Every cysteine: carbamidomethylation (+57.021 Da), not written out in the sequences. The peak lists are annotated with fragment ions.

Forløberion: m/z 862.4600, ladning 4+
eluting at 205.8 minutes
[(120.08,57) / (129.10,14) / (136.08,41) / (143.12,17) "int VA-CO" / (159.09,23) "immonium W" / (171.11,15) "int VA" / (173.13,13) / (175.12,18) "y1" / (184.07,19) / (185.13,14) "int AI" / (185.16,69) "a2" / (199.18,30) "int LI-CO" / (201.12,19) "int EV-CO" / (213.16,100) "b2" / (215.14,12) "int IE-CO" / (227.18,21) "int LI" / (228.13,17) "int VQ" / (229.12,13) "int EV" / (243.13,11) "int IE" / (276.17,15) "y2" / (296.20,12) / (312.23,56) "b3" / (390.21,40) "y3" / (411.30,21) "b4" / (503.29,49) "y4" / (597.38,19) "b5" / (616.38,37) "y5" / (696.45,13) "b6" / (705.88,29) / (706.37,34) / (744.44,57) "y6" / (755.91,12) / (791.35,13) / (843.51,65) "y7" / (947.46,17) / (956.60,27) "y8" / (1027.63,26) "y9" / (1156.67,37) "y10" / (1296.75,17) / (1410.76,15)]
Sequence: VIVVWVGTNNHENTAEEVAGGIEAIVQLINTR as its M+1 isotope, 75%; VIVVWVGTNNHEN(deam)TAEEVAGGIEAIVQLINTR, 5%; VIVVWVGTN(deam)NHENTAEEVAGGIEAIVQLINTR, 5%; VIVVWVGTNN(deam)HENTAEEVAGGIEAIVQLINTR, 5%
Protein: Platelet-activating factor acetylhydrolase IB subunit alpha2 (PAFAH1B2, P68402)
Position in protein: 97-128
Taxon: Homo sapiens
Observed mass: 3445.811 Da (M+1 peak)

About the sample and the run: organism=Homo sapiens. Experimental condition: material: cells. Protein digestion was performed with trypsin. Acquired with HCD fragmentation.